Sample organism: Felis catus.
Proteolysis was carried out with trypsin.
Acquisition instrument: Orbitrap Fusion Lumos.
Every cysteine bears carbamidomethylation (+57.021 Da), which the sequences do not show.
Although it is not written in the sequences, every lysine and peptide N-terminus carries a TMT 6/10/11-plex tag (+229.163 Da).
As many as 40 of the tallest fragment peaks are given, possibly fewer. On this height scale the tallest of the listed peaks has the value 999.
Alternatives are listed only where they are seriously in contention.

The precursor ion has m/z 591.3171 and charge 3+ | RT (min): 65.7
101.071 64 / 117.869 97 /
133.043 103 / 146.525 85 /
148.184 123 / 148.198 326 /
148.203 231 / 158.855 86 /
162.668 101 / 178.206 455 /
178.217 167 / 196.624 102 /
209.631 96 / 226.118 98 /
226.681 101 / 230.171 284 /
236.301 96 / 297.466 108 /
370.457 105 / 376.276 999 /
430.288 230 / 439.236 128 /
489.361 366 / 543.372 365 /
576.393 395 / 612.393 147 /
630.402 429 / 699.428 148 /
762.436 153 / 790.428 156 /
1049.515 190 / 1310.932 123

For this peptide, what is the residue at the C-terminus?
It is lysine (K).

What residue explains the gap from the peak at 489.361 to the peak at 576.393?
A residue mass of 87.032, that of serine (S), matches the observed gap of 87.032.

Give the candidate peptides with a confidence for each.
VTISCSGDM(+15.99)SLK
Confidence in the match: 0.99

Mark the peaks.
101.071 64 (?) / 117.869 97 (?) /
133.043 103 (imm. C(cam)) / 146.525 85 (?) /
148.184 123 (?) / 148.198 326 (?) /
148.203 231 (?) / 158.855 86 (?) /
162.668 101 (?) / 178.206 455 (?) /
178.217 167 (?) / 196.624 102 (?) /
209.631 96 (?) / 226.118 98 (?) /
226.681 101 (?) / 230.171 284 (cleaved tag) /
236.301 96 (?) / 297.466 108 (?) /
370.457 105 (?) / 376.276 999 (y1+) /
430.288 230 (b2+) / 439.236 128 (y6-H2O++) /
489.361 366 (y2+) / 543.372 365 (b3+) /
576.393 395 (y3+) / 612.393 147 (b4-H2O+) /
630.402 429 (b4+) / 699.428 148 (?) /
762.436 153 (a5+) / 790.428 156 (b5+) /
1049.515 190 (b8+) / 1310.932 123 (?)

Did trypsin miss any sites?
None.

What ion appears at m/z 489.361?
m/z 489.361 represents y2+, namely the last 2 residues (LK), charge 1+.